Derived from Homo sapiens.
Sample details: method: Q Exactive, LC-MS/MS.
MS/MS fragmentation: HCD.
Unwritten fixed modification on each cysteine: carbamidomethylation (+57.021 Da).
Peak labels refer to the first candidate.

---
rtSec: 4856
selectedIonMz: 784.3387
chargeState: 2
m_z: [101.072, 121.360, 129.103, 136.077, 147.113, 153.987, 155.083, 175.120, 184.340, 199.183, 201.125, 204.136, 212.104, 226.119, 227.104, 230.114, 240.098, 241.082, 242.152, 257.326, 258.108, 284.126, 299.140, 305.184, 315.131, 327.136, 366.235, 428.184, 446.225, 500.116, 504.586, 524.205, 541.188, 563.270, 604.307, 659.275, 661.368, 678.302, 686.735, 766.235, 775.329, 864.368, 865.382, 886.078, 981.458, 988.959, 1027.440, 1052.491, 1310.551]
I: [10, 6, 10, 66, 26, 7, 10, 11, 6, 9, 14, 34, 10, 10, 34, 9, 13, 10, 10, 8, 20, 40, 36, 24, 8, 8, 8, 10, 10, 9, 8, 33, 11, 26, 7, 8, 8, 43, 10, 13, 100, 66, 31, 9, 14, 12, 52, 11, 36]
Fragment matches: parent-H2O²⁺ 775.33; y7 864.37; immonium Y 136.08; y8 1027.44; y6 678.30; int. EGP 284.13; y11 1310.55; int. PE 227.10; y2 204.14; b5-NH3 524.21; y5 563.27; y1 147.11; y3 305.18; b2 258.11; b2-H2O 240.10; a1 101.07; b2-NH3 241.08; y1-H2O 129.10; int. GP 155.08; a2 230.11; b3 315.13
Top candidate: QEGPEYWDEETGK (confidence 99%)
Modified residues: none
Formula: C68H94N16O27
Calculated mass: 1566.6474 Da
Precursor mass error: +9.8 ppm
Backbone bonds with an ion: 9 of 12
Precursor neutral mass: 1566.663 Da